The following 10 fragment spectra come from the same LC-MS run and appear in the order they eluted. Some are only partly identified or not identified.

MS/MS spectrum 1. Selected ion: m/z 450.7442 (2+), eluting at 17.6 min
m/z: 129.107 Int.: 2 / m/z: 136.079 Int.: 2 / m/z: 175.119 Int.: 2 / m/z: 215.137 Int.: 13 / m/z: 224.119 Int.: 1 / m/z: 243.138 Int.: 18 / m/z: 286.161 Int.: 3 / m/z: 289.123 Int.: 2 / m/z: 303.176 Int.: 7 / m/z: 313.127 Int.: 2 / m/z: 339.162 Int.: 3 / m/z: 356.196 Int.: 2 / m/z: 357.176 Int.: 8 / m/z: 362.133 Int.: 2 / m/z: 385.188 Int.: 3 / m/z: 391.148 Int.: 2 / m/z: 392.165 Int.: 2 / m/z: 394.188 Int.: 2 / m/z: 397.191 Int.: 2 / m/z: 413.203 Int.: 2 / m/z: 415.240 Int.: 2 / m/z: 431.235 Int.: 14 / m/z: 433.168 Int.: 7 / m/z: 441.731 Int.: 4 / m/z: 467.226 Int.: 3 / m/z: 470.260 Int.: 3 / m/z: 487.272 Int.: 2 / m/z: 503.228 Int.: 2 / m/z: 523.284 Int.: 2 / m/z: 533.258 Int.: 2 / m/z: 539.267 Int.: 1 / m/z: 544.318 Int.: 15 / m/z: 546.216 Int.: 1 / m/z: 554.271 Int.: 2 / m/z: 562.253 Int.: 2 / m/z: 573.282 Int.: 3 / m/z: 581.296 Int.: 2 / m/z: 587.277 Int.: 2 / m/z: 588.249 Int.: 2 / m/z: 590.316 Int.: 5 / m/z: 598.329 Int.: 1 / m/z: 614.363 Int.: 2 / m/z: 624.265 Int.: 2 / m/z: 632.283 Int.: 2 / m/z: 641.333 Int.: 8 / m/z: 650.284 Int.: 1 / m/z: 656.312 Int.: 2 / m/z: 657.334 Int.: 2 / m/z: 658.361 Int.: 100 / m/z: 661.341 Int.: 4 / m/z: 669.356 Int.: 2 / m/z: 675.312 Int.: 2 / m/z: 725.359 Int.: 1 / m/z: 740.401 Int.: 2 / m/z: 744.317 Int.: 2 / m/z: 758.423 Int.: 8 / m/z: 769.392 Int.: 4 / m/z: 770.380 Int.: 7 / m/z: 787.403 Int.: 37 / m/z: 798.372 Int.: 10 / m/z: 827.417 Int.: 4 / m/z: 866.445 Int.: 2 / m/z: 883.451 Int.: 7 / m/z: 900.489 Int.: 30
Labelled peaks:
y1	175.119
y2	303.176
y3	431.235
y4	544.318
y5	658.361
y6	787.403
b3	357.176
b4	470.260
y5-NH3	641.333
y6-H2O	769.392
y6-NH3	770.380
b3-H2O	339.162
b5-NH3	581.296
a2	215.137
precursor	900.489
Proposed peptides: {"IENLQQR": "confident"}
PTMs: none; Precursor error: -9.6 ppm; Backbone bonds with an ion: 6 of 6

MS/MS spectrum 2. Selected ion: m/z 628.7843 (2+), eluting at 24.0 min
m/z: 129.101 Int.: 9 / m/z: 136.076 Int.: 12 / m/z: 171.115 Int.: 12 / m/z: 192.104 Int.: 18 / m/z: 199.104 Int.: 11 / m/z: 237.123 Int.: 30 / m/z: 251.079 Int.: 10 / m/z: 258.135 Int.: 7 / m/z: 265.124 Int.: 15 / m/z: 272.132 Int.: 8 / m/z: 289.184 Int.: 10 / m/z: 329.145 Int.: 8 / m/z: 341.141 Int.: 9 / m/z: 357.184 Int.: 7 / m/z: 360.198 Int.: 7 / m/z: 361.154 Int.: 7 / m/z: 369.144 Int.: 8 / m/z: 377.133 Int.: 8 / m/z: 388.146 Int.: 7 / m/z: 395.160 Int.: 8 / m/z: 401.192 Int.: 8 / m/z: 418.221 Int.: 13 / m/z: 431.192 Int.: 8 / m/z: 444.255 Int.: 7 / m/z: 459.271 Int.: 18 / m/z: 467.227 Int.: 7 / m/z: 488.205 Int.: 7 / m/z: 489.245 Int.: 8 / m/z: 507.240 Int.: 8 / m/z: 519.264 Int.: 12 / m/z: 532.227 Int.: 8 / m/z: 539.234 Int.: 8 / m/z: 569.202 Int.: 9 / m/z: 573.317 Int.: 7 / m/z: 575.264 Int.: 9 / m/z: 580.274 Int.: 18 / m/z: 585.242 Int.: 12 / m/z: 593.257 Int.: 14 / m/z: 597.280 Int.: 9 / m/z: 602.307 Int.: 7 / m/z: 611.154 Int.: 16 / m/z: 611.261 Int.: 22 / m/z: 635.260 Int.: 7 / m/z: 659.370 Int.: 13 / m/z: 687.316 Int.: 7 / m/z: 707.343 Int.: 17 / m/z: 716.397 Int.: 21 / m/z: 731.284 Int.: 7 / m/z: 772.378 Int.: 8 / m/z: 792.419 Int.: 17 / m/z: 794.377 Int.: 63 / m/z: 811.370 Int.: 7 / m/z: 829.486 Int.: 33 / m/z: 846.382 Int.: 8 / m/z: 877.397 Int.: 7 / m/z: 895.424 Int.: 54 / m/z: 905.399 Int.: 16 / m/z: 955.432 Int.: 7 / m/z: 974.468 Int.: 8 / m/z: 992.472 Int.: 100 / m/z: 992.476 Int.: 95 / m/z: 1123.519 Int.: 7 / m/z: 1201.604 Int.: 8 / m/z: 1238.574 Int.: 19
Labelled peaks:
y3	289.184
y7	707.343
y8	794.377
y9	895.424
y10	992.472
b2	265.124
y10-H2O	974.468
a2	237.123
Imm-Y	136.076
Proposed peptides: {"YTPTSGMTEAAK": "fairly confident"}
PTMs: none; Precursor error: -17.0 ppm; Backbone bonds with an ion: 5 of 11

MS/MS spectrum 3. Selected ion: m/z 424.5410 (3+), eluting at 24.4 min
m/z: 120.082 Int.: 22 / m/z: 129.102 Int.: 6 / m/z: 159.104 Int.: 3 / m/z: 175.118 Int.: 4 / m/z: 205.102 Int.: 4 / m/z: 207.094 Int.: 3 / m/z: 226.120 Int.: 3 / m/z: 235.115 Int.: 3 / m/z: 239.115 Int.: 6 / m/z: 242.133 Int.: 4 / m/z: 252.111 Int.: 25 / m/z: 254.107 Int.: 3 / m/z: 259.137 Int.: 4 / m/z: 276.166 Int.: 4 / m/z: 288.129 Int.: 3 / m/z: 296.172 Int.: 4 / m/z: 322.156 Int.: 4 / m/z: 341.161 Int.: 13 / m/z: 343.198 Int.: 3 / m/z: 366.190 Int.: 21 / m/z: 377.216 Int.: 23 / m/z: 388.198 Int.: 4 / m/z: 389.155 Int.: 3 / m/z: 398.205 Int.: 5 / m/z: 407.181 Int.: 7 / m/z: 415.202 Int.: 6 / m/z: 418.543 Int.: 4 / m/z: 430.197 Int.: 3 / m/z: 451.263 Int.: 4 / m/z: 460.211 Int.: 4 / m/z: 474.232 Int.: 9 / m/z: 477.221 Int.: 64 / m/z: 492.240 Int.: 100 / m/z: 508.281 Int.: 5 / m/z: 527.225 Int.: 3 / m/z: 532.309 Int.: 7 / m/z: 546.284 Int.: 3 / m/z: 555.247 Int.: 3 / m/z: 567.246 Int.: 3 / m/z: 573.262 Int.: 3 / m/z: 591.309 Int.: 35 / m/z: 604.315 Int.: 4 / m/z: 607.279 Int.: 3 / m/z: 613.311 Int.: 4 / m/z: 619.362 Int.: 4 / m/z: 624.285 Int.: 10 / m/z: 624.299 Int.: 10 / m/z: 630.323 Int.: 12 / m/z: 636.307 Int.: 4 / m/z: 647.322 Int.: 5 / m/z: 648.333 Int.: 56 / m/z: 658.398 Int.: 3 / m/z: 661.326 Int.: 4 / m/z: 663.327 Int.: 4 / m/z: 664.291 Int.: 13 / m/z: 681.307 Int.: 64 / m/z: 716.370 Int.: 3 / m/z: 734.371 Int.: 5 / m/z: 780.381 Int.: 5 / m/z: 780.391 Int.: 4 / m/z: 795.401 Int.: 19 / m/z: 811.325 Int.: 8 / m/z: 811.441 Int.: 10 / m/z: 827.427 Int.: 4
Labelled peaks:
y1	175.118
y2	276.166
y3	377.216
y4	492.240
y5	591.309
y6	648.333
y7	795.401
y7^2+	398.205
b2	252.111
b4	477.221
b4^2+	239.115
b5	624.285
b6	681.307
b6^2+	341.161
b7	780.381
y2-NH3	259.137
y4-H2O	474.232
y6-H2O	630.323
b6-NH3	664.291
precursor-H2O^3+	418.543
precursor^2+	636.307
int PQ	226.120
Imm-F	120.082
Proposed peptides: {"HNPQFGVDTTR": "confident"}
PTMs: none; Precursor error: -3.4 ppm; Backbone bonds with an ion: 8 of 10

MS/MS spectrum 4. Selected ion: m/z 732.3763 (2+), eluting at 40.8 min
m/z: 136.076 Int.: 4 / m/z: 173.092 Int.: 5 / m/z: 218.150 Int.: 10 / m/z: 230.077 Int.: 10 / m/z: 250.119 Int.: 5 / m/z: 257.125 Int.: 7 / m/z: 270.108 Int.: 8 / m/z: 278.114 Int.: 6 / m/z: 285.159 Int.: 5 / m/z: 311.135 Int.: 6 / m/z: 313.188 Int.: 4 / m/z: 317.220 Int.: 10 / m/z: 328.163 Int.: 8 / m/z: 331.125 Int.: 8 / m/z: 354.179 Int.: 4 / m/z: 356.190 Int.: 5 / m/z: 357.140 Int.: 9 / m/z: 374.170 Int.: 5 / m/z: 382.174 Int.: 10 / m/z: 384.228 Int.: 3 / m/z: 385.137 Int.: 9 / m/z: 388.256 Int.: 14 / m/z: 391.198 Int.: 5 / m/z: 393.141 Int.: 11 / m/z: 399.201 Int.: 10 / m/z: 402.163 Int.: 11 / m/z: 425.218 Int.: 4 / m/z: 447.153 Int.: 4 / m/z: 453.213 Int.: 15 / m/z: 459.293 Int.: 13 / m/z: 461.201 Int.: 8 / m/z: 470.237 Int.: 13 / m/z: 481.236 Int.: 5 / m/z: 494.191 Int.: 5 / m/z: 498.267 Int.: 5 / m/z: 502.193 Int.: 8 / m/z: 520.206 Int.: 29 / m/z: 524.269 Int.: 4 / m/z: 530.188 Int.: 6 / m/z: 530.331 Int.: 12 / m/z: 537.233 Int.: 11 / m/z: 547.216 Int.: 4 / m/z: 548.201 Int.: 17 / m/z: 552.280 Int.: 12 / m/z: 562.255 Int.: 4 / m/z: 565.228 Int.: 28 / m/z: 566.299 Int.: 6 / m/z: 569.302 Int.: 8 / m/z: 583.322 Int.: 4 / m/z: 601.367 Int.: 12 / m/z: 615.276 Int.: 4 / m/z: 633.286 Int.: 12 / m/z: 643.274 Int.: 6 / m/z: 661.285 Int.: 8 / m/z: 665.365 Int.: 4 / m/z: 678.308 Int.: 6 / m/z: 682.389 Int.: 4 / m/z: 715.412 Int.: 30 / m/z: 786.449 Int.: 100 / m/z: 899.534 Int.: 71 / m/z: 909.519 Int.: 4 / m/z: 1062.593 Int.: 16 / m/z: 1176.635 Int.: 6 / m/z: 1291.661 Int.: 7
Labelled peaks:
y2	218.150
y3	317.220
y4	388.256
y5	459.293
y6	530.331
y7	601.367
y8	715.412
y9	786.449
y10	899.534
y11	1062.593
y12	1176.635
y13	1291.661
b2	173.092
b4	402.163
b5	565.228
b6	678.308
b3-H2O	270.108
b4-NH3	385.137
b5-H2O	547.216
b5-NH3	548.201
b6-NH3	661.285
a4	374.170
a5	537.233
int DN	230.077
int NY-CO	250.119
int ANA	257.125
int NY	278.114
int AAAA	285.159
int AAAV	313.188
int ANAA	328.163
int TDN	331.125
int NYI	391.198
int DNY	393.141
int TDNY	494.191
Imm-Y	136.076
Proposed peptides: {"ATDNYIANAAAAVAK": "confident"}
PTMs: none; Precursor error: -2.4 ppm; Backbone bonds with an ion: 12 of 14

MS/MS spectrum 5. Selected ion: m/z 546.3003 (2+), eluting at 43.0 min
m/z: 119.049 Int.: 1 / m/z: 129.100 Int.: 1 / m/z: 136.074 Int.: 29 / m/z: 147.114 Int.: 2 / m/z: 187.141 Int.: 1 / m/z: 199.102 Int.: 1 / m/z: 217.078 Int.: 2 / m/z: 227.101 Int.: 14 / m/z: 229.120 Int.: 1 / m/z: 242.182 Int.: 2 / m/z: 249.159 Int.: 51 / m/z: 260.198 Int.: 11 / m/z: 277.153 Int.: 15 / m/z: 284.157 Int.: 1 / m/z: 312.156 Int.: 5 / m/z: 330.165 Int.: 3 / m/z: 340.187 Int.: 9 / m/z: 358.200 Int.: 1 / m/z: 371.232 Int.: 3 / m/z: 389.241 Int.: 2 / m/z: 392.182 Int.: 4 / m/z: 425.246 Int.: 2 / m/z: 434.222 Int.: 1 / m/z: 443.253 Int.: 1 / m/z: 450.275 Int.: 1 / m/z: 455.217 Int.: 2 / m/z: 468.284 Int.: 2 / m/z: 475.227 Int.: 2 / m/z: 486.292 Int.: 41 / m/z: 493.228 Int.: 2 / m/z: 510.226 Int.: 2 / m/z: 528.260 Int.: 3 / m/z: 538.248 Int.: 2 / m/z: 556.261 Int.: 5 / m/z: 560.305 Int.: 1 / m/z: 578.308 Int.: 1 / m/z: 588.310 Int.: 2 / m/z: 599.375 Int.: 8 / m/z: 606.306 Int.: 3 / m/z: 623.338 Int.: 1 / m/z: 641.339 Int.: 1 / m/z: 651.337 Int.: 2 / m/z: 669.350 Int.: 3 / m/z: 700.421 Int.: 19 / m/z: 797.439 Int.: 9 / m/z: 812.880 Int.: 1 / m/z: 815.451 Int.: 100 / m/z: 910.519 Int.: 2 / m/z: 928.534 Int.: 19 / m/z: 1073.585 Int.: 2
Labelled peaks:
y1	147.114
y2	260.198
y3	389.241
y4	486.292
y5	599.375
y6	700.421
y7	815.451
y8	928.534
b2	277.153
b3	392.182
b4	493.228
b5	606.306
y3-H2O	371.232
y4-H2O	468.284
y7-H2O	797.439
y8-H2O	910.519
b4-H2O	475.227
b5-H2O	588.310
a2	249.159
int PE	227.101
int LD	229.120
int LDT-H2O	312.156
int LDT	330.165
int LPE	340.187
int LDTL	443.253
Imm-Y	136.074
Proposed peptides: {"YLDTLPEIK": "confident"}
PTMs: none; Precursor error: -4.6 ppm; Backbone bonds with an ion: 8 of 8

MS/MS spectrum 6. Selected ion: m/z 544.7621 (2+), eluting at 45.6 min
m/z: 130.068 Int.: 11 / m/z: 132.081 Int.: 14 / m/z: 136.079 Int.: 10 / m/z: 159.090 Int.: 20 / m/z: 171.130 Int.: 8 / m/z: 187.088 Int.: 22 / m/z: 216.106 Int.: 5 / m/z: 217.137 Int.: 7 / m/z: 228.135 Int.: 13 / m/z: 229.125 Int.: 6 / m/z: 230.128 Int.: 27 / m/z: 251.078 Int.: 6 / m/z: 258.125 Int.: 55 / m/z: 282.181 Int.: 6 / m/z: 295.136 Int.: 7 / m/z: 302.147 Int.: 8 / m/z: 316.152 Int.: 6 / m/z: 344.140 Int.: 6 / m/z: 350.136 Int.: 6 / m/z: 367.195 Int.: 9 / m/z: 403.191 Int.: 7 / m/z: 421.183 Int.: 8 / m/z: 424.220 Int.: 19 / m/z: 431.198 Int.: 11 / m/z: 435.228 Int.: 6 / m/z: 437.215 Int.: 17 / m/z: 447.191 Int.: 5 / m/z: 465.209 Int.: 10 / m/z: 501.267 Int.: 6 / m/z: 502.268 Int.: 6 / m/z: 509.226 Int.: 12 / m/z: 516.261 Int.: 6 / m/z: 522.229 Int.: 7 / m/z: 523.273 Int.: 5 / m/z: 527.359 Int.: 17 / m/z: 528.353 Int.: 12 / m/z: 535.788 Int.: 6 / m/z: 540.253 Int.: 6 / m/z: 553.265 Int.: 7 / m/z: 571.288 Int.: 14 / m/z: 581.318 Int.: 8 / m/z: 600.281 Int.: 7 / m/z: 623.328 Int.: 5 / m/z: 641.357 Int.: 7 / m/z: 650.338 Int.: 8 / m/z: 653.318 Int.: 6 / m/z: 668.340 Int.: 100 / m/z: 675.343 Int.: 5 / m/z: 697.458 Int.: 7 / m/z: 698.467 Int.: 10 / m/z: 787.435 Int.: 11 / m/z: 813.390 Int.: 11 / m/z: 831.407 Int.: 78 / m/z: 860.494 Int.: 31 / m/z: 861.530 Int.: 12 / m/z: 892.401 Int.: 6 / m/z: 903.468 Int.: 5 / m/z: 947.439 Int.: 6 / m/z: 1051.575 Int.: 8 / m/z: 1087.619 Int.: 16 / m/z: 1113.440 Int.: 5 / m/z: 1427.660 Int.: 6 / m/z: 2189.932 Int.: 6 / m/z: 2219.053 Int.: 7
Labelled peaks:
y3	367.195
y4	424.220
y5	571.288
y6	668.340
y7	831.407
b2	258.125
b3	421.183
a2	230.128
int PFG	302.147
Imm-W	159.090
Proposed peptides: {"AWYPFGYGK": "confident"}
PTMs: none; Precursor error: -2.8 ppm; Backbone bonds with an ion: 5 of 8

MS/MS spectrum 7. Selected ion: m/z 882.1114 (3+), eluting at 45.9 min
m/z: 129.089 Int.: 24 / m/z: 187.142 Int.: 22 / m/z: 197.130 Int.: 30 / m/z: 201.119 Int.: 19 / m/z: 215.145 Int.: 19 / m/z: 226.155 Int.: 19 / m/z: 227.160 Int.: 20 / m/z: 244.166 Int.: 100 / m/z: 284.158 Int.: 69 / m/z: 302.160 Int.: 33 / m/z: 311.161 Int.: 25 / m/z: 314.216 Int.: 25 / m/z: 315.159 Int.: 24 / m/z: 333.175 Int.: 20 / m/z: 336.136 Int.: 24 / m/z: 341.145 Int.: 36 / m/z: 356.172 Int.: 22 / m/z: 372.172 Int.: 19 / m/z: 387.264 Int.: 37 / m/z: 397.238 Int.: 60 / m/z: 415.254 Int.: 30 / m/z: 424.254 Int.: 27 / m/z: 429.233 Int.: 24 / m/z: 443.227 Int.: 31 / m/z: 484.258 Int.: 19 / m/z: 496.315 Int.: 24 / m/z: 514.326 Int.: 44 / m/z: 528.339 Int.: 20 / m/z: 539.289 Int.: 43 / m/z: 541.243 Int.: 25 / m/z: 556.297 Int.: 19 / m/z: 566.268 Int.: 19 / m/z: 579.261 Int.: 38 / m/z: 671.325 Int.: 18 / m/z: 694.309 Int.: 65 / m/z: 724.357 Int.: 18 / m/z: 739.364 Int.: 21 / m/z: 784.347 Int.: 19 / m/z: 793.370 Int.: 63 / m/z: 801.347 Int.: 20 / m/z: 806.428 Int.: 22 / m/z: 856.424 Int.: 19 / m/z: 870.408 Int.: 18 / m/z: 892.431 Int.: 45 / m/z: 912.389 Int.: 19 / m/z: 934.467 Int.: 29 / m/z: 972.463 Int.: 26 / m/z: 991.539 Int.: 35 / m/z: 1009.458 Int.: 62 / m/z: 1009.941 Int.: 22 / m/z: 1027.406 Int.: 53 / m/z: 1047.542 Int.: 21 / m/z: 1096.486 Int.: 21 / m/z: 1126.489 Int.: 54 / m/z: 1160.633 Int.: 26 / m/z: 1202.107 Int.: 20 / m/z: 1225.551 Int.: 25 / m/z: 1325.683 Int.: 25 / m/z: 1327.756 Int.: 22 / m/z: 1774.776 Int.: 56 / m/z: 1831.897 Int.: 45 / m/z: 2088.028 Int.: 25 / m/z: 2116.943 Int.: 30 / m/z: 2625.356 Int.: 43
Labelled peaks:
y2	244.166
y6	694.309
y7	793.370
y8	892.431
y18^2+	1009.458
b4	415.254
b5	528.339
y2-H2O	226.155
b2-H2O	197.130
b3-H2O	284.158
b4-H2O	397.238
a2	187.142
Proposed peptides: {"LTSLLVPDRDGNEQDVVVGYDDPK": "fairly confident"}
PTMs: none; Precursor error: +3.6 ppm; Backbone bonds with an ion: 7 of 23

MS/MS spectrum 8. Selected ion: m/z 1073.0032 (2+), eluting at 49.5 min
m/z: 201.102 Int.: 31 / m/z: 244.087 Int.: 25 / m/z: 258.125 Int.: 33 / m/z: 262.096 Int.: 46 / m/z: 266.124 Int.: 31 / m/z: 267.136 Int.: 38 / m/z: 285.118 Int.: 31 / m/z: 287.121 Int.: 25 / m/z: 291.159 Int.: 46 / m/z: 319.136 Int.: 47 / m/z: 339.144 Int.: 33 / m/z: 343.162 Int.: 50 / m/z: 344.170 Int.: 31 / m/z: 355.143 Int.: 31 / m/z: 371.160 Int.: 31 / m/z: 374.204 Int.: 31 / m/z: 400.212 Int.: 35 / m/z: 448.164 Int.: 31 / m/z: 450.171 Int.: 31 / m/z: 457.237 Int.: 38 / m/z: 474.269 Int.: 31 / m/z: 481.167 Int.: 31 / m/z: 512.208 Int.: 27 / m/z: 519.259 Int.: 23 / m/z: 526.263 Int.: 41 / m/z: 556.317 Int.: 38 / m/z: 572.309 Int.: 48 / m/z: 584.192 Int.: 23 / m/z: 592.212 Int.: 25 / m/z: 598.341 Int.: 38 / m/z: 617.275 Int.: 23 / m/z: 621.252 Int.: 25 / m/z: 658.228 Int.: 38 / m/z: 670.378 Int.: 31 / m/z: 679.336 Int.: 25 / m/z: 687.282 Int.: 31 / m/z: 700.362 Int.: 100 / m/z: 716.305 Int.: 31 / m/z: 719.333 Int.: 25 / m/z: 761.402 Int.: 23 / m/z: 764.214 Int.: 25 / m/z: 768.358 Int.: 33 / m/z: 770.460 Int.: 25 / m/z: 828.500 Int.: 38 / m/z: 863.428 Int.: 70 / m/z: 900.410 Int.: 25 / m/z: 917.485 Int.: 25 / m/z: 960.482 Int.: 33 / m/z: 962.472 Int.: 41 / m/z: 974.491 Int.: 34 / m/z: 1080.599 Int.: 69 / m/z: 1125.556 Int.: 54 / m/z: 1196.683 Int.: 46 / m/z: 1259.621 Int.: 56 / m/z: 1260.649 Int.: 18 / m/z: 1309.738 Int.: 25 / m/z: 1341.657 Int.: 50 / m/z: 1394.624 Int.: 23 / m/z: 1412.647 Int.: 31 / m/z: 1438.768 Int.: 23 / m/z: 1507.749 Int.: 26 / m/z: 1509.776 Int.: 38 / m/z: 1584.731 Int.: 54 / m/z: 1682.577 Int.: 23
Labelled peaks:
y4	474.269
y6	700.362
y7	863.428
y9	1125.556
y11	1341.657
y12	1412.647
y14	1584.731
b3	319.136
y3-NH3	400.212
y4-NH3	457.237
Proposed peptides: {"NFGEIGDASEYVYPEGLER": "fairly confident"}
PTMs: none; Precursor error: +10.3 ppm; Backbone bonds with an ion: 8 of 18

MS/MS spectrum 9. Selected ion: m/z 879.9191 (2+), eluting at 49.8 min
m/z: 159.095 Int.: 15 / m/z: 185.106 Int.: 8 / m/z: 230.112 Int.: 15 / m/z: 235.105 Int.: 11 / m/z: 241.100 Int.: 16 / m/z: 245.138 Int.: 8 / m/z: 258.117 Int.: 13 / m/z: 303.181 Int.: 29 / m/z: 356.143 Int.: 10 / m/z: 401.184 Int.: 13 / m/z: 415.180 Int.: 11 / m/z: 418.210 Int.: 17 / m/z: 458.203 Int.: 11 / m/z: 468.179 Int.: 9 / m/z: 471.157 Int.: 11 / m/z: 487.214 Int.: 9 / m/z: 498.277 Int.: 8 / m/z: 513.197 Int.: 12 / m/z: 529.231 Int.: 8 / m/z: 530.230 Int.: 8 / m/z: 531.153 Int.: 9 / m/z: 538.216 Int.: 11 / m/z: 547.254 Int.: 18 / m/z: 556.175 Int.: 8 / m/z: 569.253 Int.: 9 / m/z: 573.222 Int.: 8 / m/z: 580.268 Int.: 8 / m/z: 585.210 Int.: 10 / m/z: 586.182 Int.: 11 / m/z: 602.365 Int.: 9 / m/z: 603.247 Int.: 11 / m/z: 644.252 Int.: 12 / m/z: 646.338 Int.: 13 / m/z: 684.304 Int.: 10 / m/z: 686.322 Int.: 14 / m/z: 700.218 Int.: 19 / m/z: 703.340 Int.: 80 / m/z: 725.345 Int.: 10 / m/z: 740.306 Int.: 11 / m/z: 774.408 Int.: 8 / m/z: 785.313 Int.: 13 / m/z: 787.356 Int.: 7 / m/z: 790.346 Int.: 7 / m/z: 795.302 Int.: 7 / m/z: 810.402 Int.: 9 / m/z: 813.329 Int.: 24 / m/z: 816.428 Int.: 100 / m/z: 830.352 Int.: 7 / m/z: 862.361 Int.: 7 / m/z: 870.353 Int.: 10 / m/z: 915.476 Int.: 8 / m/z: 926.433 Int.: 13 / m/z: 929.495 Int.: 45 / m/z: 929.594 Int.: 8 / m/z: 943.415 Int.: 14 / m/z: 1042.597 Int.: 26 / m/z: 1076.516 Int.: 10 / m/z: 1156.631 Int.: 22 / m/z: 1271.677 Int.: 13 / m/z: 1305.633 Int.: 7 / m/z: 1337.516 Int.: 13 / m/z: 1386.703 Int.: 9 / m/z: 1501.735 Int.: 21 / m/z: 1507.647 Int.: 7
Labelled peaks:
y3	303.181
y4	418.210
y5	547.254
y7	703.340
y8	816.428
y9	929.495
y10	1042.597
y11	1156.631
y12	1271.677
y13	1386.703
y14	1501.735
b7	830.352
b8	943.415
y4-NH3	401.184
y5-H2O	529.231
y5-NH3	530.230
y7-NH3	686.322
b5-H2O	585.210
b6-NH3	700.218
b7-NH3	813.329
Imm-W	159.095
Proposed peptides: {"WADDDNLIIGVEDAGR": "confident"}
PTMs: none; Precursor error: +0.9 ppm; Backbone bonds with an ion: 11 of 15

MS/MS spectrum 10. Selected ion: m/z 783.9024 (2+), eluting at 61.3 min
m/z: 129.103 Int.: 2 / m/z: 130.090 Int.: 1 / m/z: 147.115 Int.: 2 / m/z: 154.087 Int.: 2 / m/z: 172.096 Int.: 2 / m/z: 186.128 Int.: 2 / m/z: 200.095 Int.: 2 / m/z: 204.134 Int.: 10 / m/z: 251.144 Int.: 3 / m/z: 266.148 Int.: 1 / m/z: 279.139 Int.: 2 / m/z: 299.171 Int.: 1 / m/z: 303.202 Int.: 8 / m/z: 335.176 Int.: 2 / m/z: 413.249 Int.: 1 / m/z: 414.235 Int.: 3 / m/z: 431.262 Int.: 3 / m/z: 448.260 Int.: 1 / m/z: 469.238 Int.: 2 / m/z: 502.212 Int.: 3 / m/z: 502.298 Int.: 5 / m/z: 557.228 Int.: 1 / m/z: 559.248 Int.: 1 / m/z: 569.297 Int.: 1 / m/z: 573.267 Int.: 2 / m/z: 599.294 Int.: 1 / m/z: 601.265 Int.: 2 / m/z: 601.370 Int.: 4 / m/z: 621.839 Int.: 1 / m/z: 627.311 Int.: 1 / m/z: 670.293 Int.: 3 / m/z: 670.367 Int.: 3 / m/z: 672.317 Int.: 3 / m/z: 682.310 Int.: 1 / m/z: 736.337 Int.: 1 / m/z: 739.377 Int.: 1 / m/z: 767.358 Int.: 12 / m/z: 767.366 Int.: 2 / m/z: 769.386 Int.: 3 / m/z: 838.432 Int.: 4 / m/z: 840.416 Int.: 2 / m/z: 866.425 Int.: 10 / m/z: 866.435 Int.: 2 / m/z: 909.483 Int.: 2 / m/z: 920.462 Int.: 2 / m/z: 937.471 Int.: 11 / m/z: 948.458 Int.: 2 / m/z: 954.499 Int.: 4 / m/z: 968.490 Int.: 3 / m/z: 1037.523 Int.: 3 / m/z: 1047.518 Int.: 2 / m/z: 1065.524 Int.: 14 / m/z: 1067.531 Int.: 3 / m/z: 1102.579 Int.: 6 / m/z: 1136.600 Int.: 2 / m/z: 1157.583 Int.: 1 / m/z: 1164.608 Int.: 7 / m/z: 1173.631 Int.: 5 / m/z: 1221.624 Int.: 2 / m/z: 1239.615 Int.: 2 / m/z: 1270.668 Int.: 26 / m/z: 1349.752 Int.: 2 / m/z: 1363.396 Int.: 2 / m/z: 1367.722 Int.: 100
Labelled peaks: no ion series assigned
Proposed peptides: no peptide assigned

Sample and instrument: The protease here was trypsin. The instrument in this experiment was TripleTOF 5600.